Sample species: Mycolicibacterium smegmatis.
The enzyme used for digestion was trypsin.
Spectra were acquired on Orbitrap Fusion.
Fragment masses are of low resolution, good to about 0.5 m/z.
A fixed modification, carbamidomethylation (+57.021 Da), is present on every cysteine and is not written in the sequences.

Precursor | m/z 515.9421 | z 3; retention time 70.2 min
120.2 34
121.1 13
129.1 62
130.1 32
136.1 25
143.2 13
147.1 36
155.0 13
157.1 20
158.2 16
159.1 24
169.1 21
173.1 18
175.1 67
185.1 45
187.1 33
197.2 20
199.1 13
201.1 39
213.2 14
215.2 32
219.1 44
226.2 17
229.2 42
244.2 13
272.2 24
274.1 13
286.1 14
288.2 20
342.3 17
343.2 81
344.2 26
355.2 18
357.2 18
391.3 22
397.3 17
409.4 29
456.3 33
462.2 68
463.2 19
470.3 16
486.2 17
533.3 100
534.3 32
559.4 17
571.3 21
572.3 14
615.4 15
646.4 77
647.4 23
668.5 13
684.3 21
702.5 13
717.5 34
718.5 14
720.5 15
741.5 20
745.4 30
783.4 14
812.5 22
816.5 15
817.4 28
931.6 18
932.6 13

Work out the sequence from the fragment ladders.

A neutral mass of 1544.804 Da follows from the precursor at m/z 515.9421 with charge 3+.

y series, C-terminal residue first, counted from water plus a proton (19.018):
y1 175.1: +156.1 = R
y3 391.3: +216.2 = a gap that fits D + T, or E + S (order open)
y4 462.2: +70.9 = A
y5 533.3: +71.1 = A
y6 646.4: +113.1 = L/I
y7 745.4: +99.0 = V
y? 931.6: +186.2 = a gap that fits W, or A + D, or E + G, or S + V (order open)
MH+ - last y ion: 614.2 = a gap (residues unknown)

b series, read from the N-terminus, beginning at a proton (1.007):
b2 229.2: +228.2 = a gap that fits D + L/I, or E + V, or M + P, or N + N (order open)
b3 342.3: +113.1 = L/I
b5 486.2: +143.9 = a gap that fits G + S (order open)
b6 615.4: +129.2 = E
b7 702.5: +87.1 = S

b 702.5 plus y 745.4 differs from the neutral mass plus two protons by 98.9 = V

From these steps alone: [gap 228.2]L[gap 143.9]ESVVLAA[gap 216.2]R. L = Leu or Ile.

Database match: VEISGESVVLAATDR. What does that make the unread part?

VE weighs 228.111, for the gap of 228.2.
SG weighs 144.053, for the gap of 143.9.
TD weighs 216.075, for the gap of 216.2.
Whole peptide: calculated 1544.805 Da, measured 1544.804.

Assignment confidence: high
Annotated peaks:
175.1 y1
391.3 y3
462.2 y4
533.3 y5
646.4 y6
745.4 y7
931.6 y9
559.4 y11^2
229.2 b2
342.3 b3
486.2 b5
615.4 b6
702.5 b7
157.1 y1-18
272.2 y2-18
684.3 b7-18
783.4 b8-18
201.1 a2
463.2 y4 iso1
534.3 y5 iso1
647.4 y6 iso1
932.6 y9 iso1